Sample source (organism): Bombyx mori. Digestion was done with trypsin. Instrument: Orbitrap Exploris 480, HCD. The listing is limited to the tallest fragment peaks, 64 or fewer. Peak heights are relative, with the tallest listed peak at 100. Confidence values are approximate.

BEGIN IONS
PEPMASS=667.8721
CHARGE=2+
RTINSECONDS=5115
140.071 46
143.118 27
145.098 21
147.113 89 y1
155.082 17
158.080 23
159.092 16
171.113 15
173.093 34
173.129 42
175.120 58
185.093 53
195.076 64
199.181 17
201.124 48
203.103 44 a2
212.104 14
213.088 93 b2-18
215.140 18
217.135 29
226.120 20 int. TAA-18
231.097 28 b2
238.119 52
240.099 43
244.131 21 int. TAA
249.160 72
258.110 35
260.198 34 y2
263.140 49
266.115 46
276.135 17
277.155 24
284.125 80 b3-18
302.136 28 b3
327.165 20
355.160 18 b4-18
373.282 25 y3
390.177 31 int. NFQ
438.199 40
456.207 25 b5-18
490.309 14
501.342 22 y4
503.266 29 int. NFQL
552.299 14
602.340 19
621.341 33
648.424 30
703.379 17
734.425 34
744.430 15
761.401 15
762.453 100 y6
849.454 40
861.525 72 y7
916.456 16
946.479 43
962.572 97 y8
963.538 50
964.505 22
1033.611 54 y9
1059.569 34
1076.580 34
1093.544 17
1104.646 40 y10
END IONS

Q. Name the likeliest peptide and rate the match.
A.
#1 ETAATVNFQLIK, probability 99%

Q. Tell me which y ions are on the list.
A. y1, y2, y3, y4, y6, y7, y8, y9 and y10.

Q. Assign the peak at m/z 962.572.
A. The m/z 962.572 peak is y8, meaning the last 8 residues (TVNFQLIK), charge 1+.

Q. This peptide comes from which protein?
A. Protein VAC14 homolog (A0A8R2DLS1), residues 324 to 335 (other genes whose proteins hold it: 1).